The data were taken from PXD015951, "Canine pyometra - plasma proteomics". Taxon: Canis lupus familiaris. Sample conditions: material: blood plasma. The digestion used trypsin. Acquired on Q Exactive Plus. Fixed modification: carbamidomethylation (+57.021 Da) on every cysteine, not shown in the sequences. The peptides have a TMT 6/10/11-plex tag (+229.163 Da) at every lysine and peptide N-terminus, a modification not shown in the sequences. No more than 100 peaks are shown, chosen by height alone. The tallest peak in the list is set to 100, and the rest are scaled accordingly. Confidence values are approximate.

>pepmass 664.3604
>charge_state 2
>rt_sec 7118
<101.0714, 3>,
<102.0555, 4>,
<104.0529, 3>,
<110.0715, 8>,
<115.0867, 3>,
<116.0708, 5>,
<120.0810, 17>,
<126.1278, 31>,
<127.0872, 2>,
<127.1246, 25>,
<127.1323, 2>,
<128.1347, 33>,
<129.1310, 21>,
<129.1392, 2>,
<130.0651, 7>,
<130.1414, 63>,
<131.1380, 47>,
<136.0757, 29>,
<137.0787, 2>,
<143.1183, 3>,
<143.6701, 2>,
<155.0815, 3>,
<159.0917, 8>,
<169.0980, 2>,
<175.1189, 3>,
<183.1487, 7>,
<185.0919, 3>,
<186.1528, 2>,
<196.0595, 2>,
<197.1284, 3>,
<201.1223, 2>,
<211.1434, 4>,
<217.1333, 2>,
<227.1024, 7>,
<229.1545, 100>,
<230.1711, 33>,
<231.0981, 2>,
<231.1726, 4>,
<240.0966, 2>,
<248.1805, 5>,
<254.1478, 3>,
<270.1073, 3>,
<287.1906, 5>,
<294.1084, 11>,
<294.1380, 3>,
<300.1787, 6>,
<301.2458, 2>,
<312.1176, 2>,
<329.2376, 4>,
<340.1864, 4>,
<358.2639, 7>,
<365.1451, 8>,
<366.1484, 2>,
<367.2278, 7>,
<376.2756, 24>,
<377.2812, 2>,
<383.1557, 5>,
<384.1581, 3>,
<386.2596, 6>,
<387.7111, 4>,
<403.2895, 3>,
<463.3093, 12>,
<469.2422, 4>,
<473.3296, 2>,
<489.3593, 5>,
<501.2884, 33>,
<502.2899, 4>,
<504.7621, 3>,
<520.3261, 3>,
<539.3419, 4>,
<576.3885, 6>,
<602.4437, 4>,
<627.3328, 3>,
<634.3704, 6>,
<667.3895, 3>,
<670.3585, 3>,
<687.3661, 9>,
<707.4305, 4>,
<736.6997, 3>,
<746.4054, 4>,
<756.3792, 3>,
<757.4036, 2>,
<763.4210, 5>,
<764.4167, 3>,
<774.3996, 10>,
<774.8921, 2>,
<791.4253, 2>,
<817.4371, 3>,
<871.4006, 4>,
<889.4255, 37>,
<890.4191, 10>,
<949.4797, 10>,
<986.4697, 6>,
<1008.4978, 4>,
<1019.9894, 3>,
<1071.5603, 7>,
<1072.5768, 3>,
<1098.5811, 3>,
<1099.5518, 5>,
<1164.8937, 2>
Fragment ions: 229.1545 is y_2; 287.1906 is b_1; 386.2596 is b_2; 501.2884 is b_3; 687.3661 is b_4; 774.3996 is b_5; 889.4255 is b_6; 986.4697 is b_7; 1099.5518 is b_8; 211.1434 is y_2-18; 756.3792 is b_5-18; 871.4006 is b_6-18; 358.2639 is a_2; 746.4054 is a_5; 1071.5603 is a_8; 159.0917 is immonium W; 230.1711 is tag ion; 126.1278 is reporter; 127.1246 is reporter; 127.1323 is reporter; 128.1347 is reporter; 129.1310 is reporter; 129.1392 is reporter; 130.1414 is reporter; 131.1380 is reporter; 231.1726 is tag ion isotope; 502.2899 is b_3 isotope
Possible sequences:
1. GVDWSDPLPL (confidence 0.99)
Elemental formula: C59[13C]4H95N12[15N]O18
Theoretical neutral mass: 1326.7023 Da
Intensity explained: 60%
Bonds covered: 8 of 9
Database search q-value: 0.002
Specificity: one end was not made by the enzyme